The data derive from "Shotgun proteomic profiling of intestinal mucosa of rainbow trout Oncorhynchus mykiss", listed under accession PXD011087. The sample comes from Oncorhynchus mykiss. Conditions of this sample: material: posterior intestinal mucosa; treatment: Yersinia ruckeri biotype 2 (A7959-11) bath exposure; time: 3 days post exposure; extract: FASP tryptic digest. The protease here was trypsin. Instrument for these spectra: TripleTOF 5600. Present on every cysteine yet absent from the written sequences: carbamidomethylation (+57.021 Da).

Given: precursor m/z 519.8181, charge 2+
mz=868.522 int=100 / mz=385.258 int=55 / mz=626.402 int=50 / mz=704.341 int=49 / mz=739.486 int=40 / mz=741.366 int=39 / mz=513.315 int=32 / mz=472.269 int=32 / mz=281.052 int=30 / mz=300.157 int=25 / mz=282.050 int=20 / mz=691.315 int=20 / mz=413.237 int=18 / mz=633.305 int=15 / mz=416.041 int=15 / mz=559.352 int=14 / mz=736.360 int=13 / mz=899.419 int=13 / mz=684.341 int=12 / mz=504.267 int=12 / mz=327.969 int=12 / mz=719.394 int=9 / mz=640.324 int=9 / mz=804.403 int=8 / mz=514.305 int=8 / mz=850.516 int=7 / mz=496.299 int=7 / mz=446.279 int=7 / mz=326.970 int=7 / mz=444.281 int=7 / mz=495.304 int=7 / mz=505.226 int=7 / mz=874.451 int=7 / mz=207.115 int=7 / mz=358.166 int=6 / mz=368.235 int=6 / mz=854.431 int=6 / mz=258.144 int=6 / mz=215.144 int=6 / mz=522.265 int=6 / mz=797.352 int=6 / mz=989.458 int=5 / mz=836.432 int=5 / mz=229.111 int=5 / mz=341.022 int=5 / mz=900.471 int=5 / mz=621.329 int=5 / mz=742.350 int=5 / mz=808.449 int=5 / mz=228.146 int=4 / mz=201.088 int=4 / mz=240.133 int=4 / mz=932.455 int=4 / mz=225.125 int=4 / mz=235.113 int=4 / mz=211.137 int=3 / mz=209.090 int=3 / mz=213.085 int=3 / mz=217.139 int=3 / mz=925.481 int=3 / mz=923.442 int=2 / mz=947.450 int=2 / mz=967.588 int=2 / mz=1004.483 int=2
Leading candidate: AVELLQPIR, 0.99
Modifications: none | Calculated mass: 1037.6233 Da | Mass error: -1.6 ppm | Intensity explained: 41% | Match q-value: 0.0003
Assigned peaks: {"y3": 385.26, "y4": 513.32, "y5": 626.40, "y6": 739.49, "y7": 868.52, "y8": 967.59, "b3": 300.16, "b4": 413.24, "y3-NH3": 368.24, "y4-H2O": 495.30, "y7-H2O": 850.52}
Likely interfering peptide: ARPFPDGLAEDIEK/3 at m/z 519.94, with b2 228.15, b4 472.27, y4 504.27, b7 741.37, y8 874.45